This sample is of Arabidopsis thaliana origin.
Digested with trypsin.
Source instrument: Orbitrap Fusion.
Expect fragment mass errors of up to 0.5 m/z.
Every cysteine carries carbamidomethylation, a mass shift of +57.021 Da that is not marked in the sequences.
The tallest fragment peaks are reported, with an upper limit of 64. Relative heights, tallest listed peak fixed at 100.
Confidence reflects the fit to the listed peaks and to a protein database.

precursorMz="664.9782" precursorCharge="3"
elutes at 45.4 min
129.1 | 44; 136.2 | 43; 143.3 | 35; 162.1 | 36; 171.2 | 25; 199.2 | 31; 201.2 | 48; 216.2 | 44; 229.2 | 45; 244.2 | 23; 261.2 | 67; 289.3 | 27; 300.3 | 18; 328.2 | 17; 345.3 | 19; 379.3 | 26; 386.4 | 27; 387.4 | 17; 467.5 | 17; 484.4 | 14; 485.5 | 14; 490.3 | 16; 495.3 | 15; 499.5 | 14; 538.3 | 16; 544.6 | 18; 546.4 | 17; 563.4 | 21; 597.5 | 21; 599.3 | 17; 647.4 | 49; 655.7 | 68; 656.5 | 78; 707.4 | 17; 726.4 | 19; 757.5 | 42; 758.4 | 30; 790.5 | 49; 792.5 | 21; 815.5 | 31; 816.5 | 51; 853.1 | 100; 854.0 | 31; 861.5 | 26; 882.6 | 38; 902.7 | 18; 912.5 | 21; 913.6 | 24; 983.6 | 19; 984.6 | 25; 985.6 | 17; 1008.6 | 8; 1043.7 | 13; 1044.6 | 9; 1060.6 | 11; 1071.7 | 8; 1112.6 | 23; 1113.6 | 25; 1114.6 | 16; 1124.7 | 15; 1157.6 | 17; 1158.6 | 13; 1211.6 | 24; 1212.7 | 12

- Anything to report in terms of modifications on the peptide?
  The answer is yes: acetylation on the N-terminus.

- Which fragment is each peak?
  171.2	y3(2+)
599.3	y5
300.3	y5(2+)
656.5	y6
757.5	y7
379.3	y7(2+)
1211.6	y11
853.1	y15(2+)
902.7	y16(2+)
289.3	b2
1008.6	b8
129.1	y1-H2O
861.5	b7-H2O
162.1	a1
261.2	a2
597.5	b15(3+) or y11-H2O(2+)
136.2	immonium Y
1212.7	y11 13C

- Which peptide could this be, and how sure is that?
  1. (+42.01)-FVYDKSPEEVTGEEHGK 85%
2. another sequence or form 15%

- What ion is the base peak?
  The signal at m/z 853.1 corresponds to y15(2+), namely the last 15 residues (YDKSPEEVTGEEHGK), charge 2+.